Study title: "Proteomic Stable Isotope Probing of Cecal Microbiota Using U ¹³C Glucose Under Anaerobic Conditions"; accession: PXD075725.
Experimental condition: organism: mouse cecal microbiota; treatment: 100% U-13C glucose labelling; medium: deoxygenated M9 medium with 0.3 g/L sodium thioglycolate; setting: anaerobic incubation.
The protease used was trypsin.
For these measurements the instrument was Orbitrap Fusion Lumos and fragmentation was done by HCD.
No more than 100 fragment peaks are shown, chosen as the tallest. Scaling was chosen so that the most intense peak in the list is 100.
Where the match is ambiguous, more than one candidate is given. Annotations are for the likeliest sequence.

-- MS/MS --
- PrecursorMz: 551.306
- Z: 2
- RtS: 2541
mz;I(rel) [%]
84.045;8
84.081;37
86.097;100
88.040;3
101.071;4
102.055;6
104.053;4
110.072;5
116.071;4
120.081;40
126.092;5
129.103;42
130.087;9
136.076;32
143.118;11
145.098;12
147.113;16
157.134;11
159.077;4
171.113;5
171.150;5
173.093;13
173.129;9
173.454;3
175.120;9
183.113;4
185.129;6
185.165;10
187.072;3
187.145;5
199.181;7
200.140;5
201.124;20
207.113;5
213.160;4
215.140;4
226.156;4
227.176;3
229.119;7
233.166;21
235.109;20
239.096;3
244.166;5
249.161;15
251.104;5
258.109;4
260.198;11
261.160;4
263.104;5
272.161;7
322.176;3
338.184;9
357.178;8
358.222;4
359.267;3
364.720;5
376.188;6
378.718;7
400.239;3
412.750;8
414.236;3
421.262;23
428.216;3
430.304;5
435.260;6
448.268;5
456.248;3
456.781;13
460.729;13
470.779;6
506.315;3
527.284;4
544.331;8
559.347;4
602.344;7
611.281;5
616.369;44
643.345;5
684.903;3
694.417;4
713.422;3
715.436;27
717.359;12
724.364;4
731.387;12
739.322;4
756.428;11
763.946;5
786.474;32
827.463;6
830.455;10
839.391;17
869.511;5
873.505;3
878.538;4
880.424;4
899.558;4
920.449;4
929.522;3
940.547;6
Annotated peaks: 84.045 (immonium E-H2O); 86.097 (immonium L/I); 102.055 (immonium E); 145.098 (a2); 173.093 (b2); 175.120 (y1); 244.166 (a3); 272.161 (b3); 602.344 (y5); 731.387 (y6); 830.455 (y7); 929.522 (y8)
Proposed peptides: {"TAVVEGLAWR": "fairly confident"}
Modifications: none; Intensity explained: 19%; Bonds covered: 5 of 9; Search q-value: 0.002; Neutral mass: 1100.597 Da